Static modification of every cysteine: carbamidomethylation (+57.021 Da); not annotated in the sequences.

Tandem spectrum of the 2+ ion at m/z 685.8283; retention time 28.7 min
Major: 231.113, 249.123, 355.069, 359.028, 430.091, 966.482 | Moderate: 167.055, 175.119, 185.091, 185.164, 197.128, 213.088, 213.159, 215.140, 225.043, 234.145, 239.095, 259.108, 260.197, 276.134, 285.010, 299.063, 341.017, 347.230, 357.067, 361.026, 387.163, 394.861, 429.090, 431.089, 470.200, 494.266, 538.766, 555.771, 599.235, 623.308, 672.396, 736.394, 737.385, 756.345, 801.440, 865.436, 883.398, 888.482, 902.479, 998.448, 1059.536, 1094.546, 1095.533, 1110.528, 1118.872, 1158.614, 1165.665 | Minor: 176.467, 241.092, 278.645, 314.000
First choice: EFQTEIEM[Oxidation]LSK (very high)
Modifications: oxidation on M8
Chemical formula: C59H95N13O22S
Order not shown by the fragments: E1-F2, S10-K11
Annotation: 234.145 y(2)+ | 249.123 a(2)+ | 259.108 b(2)-H2O+ | 347.230 y(3)+ | 387.163 b(3)-H2O+ | 494.266 y(4)+ | 538.766 y(9)-H2O++ | 623.308 y(5)+ | 672.396 y(6)-CH4SO+ | 736.394 y(6)+ | 801.440 y(7)-CH4SO+ | 865.436 y(7)+ | 902.479 y(8)-CH4SO+ | 966.482 y(8)+ | 1094.546 y(9)+

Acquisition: Sample organism: Nicotiana benthamiana. Experimental condition: material: leaf; treatment: biotin labelling; extract: streptavidin enrichment of biotinylated proteins. Proteolytic enzyme: trypsin. Fragmentation was carried out by HCD, with Q Exactive as the instrument.